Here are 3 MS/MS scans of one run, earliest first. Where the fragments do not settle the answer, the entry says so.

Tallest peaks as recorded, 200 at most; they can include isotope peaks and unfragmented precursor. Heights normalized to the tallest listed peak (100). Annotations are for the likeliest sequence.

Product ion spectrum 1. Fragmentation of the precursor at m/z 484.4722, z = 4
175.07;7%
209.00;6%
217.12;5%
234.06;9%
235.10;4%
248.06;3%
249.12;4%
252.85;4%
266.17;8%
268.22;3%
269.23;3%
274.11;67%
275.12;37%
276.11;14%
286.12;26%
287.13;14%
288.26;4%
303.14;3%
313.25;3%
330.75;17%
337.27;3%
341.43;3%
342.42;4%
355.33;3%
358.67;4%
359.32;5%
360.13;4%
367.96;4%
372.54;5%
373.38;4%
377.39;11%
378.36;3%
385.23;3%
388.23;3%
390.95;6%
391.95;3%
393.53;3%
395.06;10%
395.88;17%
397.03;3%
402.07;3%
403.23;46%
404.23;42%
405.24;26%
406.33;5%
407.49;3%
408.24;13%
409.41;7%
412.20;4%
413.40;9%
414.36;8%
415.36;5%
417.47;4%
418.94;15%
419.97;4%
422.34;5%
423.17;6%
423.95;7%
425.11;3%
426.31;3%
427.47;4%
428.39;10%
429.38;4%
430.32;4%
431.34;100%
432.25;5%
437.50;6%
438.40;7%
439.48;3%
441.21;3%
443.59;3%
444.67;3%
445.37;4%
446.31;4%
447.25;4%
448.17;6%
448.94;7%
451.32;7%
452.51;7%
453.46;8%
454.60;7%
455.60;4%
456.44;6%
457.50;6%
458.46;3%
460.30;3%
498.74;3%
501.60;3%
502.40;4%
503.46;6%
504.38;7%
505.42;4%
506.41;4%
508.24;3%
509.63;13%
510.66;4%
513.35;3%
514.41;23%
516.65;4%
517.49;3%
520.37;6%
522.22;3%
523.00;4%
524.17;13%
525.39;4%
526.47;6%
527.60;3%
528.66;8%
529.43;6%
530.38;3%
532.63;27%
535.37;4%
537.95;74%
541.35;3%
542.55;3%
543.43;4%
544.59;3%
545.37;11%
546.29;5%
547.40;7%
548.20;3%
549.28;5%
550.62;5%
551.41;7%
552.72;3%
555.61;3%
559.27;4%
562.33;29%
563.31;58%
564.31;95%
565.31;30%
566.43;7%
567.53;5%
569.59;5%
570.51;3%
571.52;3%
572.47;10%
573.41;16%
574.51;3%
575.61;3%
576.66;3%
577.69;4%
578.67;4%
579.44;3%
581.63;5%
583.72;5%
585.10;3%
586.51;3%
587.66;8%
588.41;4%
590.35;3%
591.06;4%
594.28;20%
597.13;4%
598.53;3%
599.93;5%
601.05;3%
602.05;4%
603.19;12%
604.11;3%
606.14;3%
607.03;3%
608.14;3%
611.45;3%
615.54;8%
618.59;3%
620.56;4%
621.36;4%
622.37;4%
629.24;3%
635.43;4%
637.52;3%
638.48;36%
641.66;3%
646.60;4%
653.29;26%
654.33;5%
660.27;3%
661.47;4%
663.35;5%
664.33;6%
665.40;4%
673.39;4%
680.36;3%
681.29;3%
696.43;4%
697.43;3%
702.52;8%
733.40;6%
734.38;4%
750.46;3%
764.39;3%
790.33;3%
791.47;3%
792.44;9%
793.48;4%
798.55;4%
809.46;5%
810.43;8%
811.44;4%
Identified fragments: no ion series assigned
Best match: no confident match

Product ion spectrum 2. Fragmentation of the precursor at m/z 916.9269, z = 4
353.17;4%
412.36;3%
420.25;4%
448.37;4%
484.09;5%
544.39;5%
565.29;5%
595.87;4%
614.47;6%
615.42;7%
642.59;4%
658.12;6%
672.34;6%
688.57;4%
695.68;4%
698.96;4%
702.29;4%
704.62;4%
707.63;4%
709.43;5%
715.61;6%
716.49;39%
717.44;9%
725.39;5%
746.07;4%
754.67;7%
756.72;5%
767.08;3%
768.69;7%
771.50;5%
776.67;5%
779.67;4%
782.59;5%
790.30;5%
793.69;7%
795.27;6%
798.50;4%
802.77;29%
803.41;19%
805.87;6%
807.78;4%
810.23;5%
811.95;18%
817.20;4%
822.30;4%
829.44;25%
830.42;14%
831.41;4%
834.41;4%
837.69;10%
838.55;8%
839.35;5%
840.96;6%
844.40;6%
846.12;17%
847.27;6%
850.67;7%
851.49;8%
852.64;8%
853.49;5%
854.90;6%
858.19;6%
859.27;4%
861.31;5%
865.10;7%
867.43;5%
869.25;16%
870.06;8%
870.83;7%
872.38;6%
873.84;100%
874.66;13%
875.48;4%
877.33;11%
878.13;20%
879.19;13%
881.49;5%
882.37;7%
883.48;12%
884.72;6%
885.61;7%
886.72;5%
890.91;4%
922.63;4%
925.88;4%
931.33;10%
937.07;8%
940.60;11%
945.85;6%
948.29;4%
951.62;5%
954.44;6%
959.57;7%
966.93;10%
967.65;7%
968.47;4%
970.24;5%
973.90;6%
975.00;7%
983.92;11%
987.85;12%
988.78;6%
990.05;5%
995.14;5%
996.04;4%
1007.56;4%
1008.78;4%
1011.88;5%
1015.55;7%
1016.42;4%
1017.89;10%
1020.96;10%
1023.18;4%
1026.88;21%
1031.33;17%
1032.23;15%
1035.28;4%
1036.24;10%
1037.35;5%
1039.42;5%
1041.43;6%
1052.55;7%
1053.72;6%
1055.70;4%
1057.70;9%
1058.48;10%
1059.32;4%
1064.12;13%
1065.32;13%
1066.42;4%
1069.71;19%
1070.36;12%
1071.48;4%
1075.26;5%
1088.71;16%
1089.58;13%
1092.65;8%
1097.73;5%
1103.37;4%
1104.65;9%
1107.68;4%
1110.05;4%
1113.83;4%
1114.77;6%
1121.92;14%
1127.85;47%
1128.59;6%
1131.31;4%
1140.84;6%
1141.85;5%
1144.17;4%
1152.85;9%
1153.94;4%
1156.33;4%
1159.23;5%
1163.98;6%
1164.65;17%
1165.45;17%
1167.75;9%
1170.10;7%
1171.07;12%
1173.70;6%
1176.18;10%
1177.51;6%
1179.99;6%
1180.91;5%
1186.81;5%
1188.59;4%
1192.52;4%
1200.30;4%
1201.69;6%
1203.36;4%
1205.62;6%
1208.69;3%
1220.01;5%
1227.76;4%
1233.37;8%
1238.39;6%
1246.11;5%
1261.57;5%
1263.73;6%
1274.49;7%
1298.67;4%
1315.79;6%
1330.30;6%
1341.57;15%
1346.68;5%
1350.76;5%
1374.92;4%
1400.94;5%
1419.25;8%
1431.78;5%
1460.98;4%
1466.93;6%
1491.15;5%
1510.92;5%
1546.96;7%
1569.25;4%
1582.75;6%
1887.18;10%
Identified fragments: 615.42 y(7), 716.49 y(8), 829.44 y(9), 1227.76 y(13), 873.84 y(18)^2, 987.85 y(21)^2, 1031.33 y(22)^2, 1152.85 y(24)^2, 1127.85 y(32)^3, 1233.37 b(10), 802.77 b(13)^2, 1176.18 b(21)^2, 846.12 b(7) or b(14)^2, 1088.71 y(23)^2 or b(31)^3, 717.44 y(8) isotope
Best match: GVQC(cam)E(me)EEEEEKKDSGVASTEDSSSSHITAAALAAK [0.25]; GVQC(cam)EE(me)EEEEKKDSGVASTEDSSSSHITAAALAAK [0.25]; GVQC(cam)EEE(me)EEEKKDSGVASTEDSSSSHITAAALAAK [0.10]; GVQC(cam)EEEE(me)EEKKDSGVASTEDSSSSHITAAALAAK [0.10]

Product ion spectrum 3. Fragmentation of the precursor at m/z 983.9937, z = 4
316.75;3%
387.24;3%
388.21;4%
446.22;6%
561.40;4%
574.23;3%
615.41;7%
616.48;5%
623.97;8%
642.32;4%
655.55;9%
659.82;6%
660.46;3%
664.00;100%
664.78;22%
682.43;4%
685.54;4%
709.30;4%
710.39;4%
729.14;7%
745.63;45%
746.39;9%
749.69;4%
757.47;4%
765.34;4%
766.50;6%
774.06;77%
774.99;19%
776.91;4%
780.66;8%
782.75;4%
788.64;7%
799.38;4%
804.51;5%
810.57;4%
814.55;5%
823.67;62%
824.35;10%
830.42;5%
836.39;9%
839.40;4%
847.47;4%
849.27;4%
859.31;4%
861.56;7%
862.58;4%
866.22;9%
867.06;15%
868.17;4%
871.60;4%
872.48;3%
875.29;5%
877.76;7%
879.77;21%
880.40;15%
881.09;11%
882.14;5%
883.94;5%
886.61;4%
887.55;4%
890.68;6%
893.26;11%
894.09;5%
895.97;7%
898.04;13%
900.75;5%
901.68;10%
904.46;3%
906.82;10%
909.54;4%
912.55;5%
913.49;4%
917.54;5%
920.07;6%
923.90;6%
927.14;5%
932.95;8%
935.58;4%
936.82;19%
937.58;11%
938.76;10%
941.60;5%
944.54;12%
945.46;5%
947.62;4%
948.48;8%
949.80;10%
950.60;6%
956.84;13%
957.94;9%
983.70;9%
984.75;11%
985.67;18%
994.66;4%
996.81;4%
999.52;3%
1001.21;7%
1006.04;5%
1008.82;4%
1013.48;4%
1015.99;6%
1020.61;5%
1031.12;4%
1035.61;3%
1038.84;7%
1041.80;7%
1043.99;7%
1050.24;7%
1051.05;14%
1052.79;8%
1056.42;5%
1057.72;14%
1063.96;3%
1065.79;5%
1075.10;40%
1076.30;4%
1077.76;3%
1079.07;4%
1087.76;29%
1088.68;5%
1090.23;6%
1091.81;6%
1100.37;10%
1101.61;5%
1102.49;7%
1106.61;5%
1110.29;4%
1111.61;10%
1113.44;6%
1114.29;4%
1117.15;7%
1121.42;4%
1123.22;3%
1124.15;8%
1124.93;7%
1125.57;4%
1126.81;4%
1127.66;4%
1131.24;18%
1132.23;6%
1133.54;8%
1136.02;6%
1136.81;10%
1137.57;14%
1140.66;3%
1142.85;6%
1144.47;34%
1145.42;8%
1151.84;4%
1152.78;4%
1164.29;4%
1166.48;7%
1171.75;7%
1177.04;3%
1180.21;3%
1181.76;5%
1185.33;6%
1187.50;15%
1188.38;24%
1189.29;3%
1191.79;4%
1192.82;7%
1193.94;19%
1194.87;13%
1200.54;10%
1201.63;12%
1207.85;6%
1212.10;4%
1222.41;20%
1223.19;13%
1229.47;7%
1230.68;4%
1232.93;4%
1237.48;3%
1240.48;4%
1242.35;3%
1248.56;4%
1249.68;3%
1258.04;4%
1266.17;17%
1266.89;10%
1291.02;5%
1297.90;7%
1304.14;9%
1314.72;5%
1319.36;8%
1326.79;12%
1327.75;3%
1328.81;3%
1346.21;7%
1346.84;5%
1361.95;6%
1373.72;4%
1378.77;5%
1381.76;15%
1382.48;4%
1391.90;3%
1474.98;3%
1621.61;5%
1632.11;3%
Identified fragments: no ion series assigned
Best match: none found

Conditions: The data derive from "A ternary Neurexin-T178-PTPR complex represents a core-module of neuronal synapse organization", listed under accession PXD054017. The study covers Mus musculus and Rattus norvegicus. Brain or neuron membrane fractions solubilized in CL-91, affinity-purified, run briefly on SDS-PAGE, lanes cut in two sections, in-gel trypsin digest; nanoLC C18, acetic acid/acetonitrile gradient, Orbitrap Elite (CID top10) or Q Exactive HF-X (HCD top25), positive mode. Experimental condition: material: brain membrane fraction; treatment: control IgG affinity purification; method: Orbitrap Elite, CID top10. Proteins were cut into peptides with trypsin. Tandem mass spectra were obtained by CID. Low-resolution MS/MS; allow 0.5 m/z on fragment masses.